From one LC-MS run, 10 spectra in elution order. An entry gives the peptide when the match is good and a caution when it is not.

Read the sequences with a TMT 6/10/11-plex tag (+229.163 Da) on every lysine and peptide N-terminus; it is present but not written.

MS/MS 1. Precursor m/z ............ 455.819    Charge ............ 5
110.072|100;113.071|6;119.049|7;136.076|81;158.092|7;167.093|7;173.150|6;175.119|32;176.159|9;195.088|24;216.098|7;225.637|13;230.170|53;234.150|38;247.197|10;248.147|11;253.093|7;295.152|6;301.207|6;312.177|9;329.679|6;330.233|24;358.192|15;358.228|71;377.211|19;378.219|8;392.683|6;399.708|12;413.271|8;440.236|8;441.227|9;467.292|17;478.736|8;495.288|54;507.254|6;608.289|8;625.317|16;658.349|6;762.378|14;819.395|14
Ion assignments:
imm. H: 110.07
imm. Y: 136.08
y1-NH3: 158.09
internal-HG-CO: 167.09
y1: 175.12
internal-HG: 195.09
internal-TGG: 216.10
intact tag: 230.17
b2++: 248.15
internal-DH: 253.09
y2-NH3: 295.15
y2: 312.18
b3++: 329.68
a1: 330.23
b4++: 358.19
b1: 358.23
b5-H2O++: 399.71
y3: 440.24
a2: 467.29
y8++: 478.74
b2: 495.29
b8-H2O++: 507.25
y5-NH3: 608.29
y5: 625.32
b3: 658.35
y6: 762.38
y7: 819.40
Best hit: QHYGTTGGATDHGHGQQHR with an M+1 precursor
Chance of being right: 0.99
Modified residues: only the fixed ones
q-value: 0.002
Source protein: Dehydrin DHN2 (DHN2, P28640)
Neutral mass: 2274.059 Da (M+1 peak)

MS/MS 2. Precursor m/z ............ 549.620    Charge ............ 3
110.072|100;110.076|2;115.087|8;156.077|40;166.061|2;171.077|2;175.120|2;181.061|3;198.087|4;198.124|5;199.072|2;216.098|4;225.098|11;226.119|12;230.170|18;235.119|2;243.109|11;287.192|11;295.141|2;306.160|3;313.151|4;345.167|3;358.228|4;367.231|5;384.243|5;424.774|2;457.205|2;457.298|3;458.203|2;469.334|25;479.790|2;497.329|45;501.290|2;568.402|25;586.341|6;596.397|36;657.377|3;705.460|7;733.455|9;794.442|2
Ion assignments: -
Best hit: unassigned
Neutral mass: 1645.838 Da

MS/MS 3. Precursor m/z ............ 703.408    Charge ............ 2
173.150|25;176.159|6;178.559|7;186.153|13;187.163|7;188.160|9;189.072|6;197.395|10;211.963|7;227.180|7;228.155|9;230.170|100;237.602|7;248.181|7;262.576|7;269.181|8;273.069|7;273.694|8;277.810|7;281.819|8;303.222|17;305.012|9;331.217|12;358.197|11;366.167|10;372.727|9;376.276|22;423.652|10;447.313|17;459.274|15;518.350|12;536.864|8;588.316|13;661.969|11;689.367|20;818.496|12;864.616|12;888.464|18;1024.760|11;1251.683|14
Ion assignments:
intact tag: 230.17
a1: 303.22
b1: 331.22
y1: 376.28
y2: 447.31
b2: 459.27
y3: 518.35
b3: 588.32
b4: 689.37
y6: 818.50
b6: 888.46
Best hit: TQQ[+0.9840]TAQAAK
Chance of being right: 0.95
Modified residues: deamidation on Q3
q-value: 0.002
Neutral mass: 1404.801 Da

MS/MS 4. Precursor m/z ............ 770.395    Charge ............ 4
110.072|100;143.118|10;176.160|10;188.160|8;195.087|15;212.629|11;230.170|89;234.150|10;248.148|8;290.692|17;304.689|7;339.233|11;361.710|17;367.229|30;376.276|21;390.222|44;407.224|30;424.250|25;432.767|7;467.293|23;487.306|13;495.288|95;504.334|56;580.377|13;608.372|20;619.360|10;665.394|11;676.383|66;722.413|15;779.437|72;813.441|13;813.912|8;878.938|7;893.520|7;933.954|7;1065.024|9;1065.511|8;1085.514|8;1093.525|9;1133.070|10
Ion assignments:
imm. H: 110.07
internal-HG: 195.09
b2++: 212.63
intact tag: 230.17
b3++: 248.15
b4++: 304.69
a1: 339.23
b6++: 361.71
b1: 367.23
y1: 376.28
b7++: 390.22
y5++: 407.22
b2: 424.25
a3: 467.29
y2-NH3: 487.31
b3: 495.29
y2: 504.33
a4: 580.38
b4: 608.37
y3: 619.36
b5: 665.39
y4: 676.38
b6: 722.41
b7: 779.44
y5: 813.44
y11++: 813.91
y13-NH3++: 933.95
y16++: 1065.02
y17++: 1093.53
b20++: 1133.07
Best hit: HGAIGGGIGSTGQEYVREEHHGDQK with an M+1 precursor
Chance of being right: 0.98
Modified residues: only the fixed ones
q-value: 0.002
Source protein: Dehydrin (KIW84_011009, A0A9D4YMF5)
Neutral mass: 3077.551 Da (M+1 peak)

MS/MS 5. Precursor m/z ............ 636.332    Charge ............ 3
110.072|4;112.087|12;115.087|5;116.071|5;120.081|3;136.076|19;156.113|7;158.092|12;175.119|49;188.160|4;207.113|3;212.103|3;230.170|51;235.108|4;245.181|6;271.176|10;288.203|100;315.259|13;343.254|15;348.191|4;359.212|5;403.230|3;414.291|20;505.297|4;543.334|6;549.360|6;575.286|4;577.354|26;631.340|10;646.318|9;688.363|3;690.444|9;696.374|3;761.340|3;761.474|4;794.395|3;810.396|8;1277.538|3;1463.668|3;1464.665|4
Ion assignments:
imm. R-NH3: 112.09
imm. Y: 136.08
y1-NH3: 158.09
y1: 175.12
internal-AY-CO: 207.11
intact tag: 230.17
internal-AY: 235.11
y2-NH3: 271.18
y2: 288.20
a1: 315.26
b1: 343.25
internal-AYL: 348.19
y3: 403.23
b2: 414.29
a3: 549.36
b3: 577.35
b9++: 631.34
y5: 646.32
b10++: 688.36
b4: 690.44
y6: 761.34
b5: 761.47
b12++: 810.40
Best hit: IAYLANRDDNEDLR
Chance of being right: 0.99
Modified residues: only the fixed ones
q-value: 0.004
Neutral mass: 1905.974 Da

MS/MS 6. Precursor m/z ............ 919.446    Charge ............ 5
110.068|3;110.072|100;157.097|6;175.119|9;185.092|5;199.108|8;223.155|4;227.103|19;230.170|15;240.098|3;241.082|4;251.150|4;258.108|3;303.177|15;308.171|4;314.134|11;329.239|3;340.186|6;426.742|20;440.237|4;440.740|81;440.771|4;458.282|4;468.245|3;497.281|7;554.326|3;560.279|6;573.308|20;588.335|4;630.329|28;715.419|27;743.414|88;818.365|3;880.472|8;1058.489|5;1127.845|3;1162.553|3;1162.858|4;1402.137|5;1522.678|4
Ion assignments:
imm. H: 110.07
internal-SP-CO: 157.10
y1: 175.12
internal-SP: 185.09
internal-PE-CO: 199.11
internal-LH-CO: 223.16
internal-PE: 227.10
intact tag: 230.17
internal-QE-H2O: 240.10
internal-LH: 251.15
internal-QE: 258.11
y2: 303.18
internal-GLH: 308.17
internal-SPE: 314.13
b1: 329.24
internal-PEL: 340.19
b6++: 440.74
b2: 458.28
internal-PELQ: 468.25
b7++: 497.28
y4: 560.28
b3: 573.31
b9-H2O++: 588.34
b4: 630.33
a5: 715.42
b5: 743.41
y6: 818.37
b6: 880.47
Best hit: VEDGLHIISPELQEEEEQSHSQRKEEEEEEQEQR with an M+2 precursor
Chance of being right: 0.30
Also possible: VEDGLHIISPELQEEEEQ[+0.9840]SHSQRKEEEEEEQEQR with an M+1 precursor (0.25); VEDGLHIISPELQEEEEQSHSQ[+0.9840]RKEEEEEEQEQR with an M+1 precursor (0.25); VEDGLHIISPELQ[+0.9840]EEEEQSHSQRKEEEEEEQEQR with an M+1 precursor (0.10)
Neutral mass: 4592.194 Da (M+2 peak)

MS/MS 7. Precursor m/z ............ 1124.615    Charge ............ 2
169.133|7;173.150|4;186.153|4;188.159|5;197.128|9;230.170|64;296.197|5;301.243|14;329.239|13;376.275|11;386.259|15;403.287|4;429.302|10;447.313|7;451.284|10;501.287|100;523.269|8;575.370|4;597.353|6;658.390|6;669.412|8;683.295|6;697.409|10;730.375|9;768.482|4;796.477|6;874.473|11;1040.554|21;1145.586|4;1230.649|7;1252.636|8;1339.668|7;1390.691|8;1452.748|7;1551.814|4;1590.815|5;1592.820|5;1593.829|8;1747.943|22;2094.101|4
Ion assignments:
internal-PV-CO: 169.13
internal-PV: 197.13
intact tag: 230.17
internal-PVV: 296.20
a1: 301.24
b1: 329.24
y1: 376.28
b2: 386.26
y2-H2O: 429.30
y2: 447.31
b3: 501.29
y3: 575.37
a5: 669.41
b5: 697.41
a6: 768.48
b6: 796.48
y14++: 874.47
b10: 1230.65
y9: 1252.64
y10: 1339.67
y11: 1452.75
y12: 1551.81
y14: 1747.94
Best hit: VGDPVVISPDVTNEQAK and a sodium ion in place of a proton (+21.982 Da), position not fixed by the fragments
Chance of being right: 0.90
Source protein: thioredoxin-dependent peroxiredoxin (KIW84_072235, A0A9D4ZWX1)
Neutral mass: 2247.215 Da

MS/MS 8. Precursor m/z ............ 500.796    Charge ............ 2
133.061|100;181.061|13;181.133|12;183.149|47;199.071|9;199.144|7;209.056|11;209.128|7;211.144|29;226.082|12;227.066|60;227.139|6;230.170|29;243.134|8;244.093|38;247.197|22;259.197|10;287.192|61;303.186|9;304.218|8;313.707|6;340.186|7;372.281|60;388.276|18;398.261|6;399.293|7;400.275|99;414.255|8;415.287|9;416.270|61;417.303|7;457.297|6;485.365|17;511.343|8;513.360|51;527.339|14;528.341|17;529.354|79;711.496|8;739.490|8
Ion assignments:
y1: 133.06
internal-IP[+15.9949]-CO: 199.14
internal-IP[+15.9949]: 227.14
intact tag: 230.17
internal-LE: 243.13
y2-H2O: 244.09
a1: 259.20
b1: 287.19
a2: 372.28
b2: 400.28
a3: 485.37
b3: 513.36
a5: 711.50
b5: 739.49
Best hit: GIIP[+15.9949]LEN
Chance of being right: 0.55
Also possible: none of these (0.45)
Neutral mass: 999.577 Da

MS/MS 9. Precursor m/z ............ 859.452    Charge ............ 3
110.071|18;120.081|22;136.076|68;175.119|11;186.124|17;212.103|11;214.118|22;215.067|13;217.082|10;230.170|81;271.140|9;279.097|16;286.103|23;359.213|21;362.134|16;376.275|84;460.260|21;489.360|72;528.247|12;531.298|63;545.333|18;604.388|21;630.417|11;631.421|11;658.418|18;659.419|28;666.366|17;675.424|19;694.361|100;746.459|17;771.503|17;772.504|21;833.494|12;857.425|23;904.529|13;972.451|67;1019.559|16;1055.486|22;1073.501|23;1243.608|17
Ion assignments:
imm. Y: 136.08
internal-VN-CO: 186.12
internal-VN: 214.12
internal-DT: 217.08
intact tag: 230.17
internal-GVN: 271.14
internal-YD: 279.10
b1: 359.21
y1: 376.28
b2: 460.26
y2: 489.36
b3: 531.30
y3: 604.39
y11++: 666.37
y4: 675.42
b4: 694.36
y5: 746.46
y6: 833.49
b5: 857.43
y7: 904.53
b6: 972.45
y8: 1019.56
b7-H2O: 1055.49
b7: 1073.50
b9: 1243.61
Best hit: ETAYYDTLGVNVDASAADIK with an M+2 precursor
Chance of being right: 0.98
Modified residues: only the fixed ones
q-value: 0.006
Source protein: J domain-containing protein (KIW84_044909, A0A9D5ATJ2)
Neutral mass: 2575.334 Da (M+2 peak)

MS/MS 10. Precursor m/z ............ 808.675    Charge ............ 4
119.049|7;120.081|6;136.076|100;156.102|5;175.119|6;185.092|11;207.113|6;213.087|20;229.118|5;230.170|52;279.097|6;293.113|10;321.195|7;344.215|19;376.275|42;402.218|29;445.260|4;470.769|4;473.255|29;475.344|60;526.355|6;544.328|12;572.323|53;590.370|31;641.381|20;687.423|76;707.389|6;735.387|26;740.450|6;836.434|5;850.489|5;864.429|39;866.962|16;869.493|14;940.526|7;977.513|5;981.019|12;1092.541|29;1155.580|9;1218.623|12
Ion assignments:
imm. Y: 136.08
internal-DP-CO: 185.09
internal-DP: 213.09
internal-ID: 229.12
intact tag: 230.17
internal-YD: 279.10
internal-YE: 293.11
y4++: 344.22
y1: 376.28
b2: 402.22
a3: 445.26
b3: 473.26
y2: 475.34
internal-PAK: 526.36
a4: 544.33
b4: 572.32
y3: 590.37
internal-DPAK: 641.38
y4: 687.42
a5: 707.39
b5: 735.39
internal-PAKDV: 740.45
a6: 836.43
y5: 850.49
b6: 864.43
b12++: 866.96
internal-PAKDVE: 869.49
b7: 977.51
b14++: 981.02
b8: 1092.54
b17++: 1155.58
Best hit: GDAVYEIDPAKDVEAYDAYPDVK with an M+1 precursor
Chance of being right: 0.99
Modified residues: only the fixed ones
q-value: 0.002
Neutral mass: 3230.671 Da (M+1 peak)

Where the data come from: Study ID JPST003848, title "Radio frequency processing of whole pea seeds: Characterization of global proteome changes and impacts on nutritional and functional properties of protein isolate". The sample comes from Lathyrus oleraceus subsp. oleraceus. The sample: material: seed protein isolate. Digestion was done with trypsin. MS instrument: Q Exactive | fragmentation: HCD.